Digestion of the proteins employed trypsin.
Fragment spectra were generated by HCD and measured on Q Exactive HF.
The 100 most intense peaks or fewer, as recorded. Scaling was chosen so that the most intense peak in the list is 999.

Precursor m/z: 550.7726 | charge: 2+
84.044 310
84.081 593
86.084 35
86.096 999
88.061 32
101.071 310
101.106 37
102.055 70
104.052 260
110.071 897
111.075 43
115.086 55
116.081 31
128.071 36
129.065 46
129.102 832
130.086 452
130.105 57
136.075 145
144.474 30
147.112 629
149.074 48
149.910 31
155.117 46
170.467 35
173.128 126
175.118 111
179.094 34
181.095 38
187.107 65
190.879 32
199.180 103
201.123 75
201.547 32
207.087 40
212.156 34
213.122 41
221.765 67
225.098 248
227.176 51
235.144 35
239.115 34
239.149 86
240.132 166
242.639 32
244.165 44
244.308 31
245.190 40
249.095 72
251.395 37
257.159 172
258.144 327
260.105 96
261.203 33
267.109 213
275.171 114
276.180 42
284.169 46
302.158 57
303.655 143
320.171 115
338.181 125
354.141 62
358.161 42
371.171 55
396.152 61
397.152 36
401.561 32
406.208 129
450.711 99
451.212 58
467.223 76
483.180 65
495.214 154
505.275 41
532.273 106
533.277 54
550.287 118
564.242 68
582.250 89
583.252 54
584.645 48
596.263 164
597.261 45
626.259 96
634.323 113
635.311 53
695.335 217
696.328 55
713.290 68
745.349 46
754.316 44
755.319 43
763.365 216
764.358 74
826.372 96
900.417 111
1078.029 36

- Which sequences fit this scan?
  LSHEEVMQK (very high, 99%)

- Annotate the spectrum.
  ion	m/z
imm(E-18)	84.044
imm(K-17)	84.081
imm(L/I)	86.096
imm(Q)	101.071
imm(K)	101.106
imm(E)	102.055
imm(M)	104.052
imm(H)	110.071
imm(H) isotope	111.075
y1-18	129.102
y1-17	130.086
y1-18 isotope	130.105
y1	147.112
a2	173.128
b2	201.123
int SH-18	207.087
int SH	225.098
int HE-28	239.115
int HE-18	249.095
y2-18	257.159
y2-17	258.144
int MQ	260.105
int HE	267.109
y2	275.171
b3-18	320.171
b3	338.181
int SHE	354.141
int EEV	358.161
int HEE	396.152
int HEE isotope	397.152
y3	406.208
y7(2+)	450.711
y7(2+) isotope	451.212
b4	467.223
int SHEE	483.180
int HEEV	495.214
y4	505.275
b5	596.263
b5 isotope	597.261
y5	634.323
b6	695.335
y6-18	745.349
y6	763.365
b7	826.372
y7	900.417

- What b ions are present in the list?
  b2, b3, b4, b5, b6 and b7.

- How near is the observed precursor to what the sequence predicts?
  theoretical_mz=550.7739; error=-2.3 ppm.

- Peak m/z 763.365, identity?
  The ion y6 gives the peak at m/z 763.365; it corresponds to the last 6 residues (EEVMQK), charge 1+.